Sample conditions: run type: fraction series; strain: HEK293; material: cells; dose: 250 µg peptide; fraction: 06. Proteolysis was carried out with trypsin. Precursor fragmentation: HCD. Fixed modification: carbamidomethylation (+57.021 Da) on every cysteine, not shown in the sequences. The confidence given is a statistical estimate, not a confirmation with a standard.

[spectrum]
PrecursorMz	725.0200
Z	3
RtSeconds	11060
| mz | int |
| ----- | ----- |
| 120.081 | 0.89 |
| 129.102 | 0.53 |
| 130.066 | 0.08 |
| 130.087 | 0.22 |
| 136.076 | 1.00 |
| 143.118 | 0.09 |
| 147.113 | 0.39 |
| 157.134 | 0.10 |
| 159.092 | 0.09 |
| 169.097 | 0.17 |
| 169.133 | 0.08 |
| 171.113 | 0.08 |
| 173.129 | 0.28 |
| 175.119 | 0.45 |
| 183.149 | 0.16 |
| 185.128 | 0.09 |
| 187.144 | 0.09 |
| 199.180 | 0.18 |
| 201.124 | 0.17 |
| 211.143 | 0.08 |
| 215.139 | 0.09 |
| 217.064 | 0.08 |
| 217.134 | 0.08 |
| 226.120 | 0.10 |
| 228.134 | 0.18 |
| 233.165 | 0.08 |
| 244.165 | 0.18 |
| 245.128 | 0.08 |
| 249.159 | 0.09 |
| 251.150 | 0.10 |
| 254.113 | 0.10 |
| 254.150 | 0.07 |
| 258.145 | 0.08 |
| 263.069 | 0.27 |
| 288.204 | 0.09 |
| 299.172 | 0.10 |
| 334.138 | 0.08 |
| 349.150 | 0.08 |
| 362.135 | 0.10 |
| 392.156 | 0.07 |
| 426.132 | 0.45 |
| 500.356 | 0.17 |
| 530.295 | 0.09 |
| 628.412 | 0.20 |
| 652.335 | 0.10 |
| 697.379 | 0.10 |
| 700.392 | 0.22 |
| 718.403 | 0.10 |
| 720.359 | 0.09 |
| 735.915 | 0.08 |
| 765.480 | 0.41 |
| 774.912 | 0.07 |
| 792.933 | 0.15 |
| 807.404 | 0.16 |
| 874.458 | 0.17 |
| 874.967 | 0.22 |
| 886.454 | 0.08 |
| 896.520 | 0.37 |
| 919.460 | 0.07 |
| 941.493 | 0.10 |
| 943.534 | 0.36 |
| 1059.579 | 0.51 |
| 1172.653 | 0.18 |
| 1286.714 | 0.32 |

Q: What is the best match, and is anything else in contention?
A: M(+15.99)DYYNALNLYMHQVLIR
Posterior probability: 99%

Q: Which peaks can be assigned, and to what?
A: 136.076: Y immonium, 157.134: internal-AL-CO, 175.119: y1, 185.128: internal-AL, 228.134: internal-LN, 263.069: b2, 288.204: y2, 299.172: internal-NAL, 349.150: internal-YNA, 362.135: b3-CH4SO, 426.132: b3, 500.356: y4, 530.295: y8^2, 628.412: y5, 700.392: y11^2, 735.915: y12^2, 765.480: y6, 792.933: y13^2, 874.458: y14^2, 874.967: y14^2 13C, 896.520: y7, 1059.579: y8, 1172.653: y9, 1286.714: y10

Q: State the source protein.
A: F-box only protein 21 (FBXO21, O94952), residues 280 to 296.

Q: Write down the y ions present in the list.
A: y1, y2, y4, y5, y6, y7, y8, y9, y10, y11, y12, y13 and y14.